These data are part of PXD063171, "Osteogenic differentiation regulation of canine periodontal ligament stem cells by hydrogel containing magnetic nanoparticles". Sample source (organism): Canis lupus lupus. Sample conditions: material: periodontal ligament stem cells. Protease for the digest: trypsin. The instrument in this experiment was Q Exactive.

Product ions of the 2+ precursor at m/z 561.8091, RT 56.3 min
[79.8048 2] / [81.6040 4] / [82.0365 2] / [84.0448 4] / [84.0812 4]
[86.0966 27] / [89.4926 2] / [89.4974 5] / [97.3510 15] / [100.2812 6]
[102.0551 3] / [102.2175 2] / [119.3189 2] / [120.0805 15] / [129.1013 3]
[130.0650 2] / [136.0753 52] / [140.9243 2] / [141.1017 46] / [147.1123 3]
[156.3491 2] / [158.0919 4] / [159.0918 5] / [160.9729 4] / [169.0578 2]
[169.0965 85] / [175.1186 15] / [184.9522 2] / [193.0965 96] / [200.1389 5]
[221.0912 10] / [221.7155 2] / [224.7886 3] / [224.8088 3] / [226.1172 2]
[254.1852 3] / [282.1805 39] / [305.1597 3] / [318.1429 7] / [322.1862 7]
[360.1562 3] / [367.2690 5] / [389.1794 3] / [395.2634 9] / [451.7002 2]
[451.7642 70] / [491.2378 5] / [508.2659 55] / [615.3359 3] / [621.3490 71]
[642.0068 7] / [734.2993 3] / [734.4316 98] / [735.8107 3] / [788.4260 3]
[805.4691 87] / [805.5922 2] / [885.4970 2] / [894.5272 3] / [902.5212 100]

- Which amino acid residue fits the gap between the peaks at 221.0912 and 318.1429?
  The gap is 97.0517, which matches proline (P), residue mass 97.0528.

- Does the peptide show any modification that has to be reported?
  No modifications to list.

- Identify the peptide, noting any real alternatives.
  - GYPALLWFR - confident

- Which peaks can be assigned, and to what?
  y1 at 175.1186, y2 at 322.1862, y3 at 508.2659, y4 at 621.3490, y5 at 734.4316, y6 at 805.4691, y7 at 902.5212, y7++ at 451.7642, b2 at 221.0912, b3 at 318.1429, b4 at 389.1794, y1-NH3 at 158.0919, y2-NH3 at 305.1597, y3-NH3 at 491.2378, y7-NH3 at 885.4970, a2 at 193.0965, internal PA-CO at 141.1017, internal PA at 169.0965, internal PAL at 282.1805, internal PALL at 395.2634, imm. L/I at 86.0966, imm. F at 120.0805, imm. Y at 136.0753, imm. W at 159.0918

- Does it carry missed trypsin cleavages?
  Missed cleavages: none.

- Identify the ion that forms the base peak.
  The peak at m/z 902.5212 is the ion y7, which here means the last 7 residues (PALLWFR), charge 1+.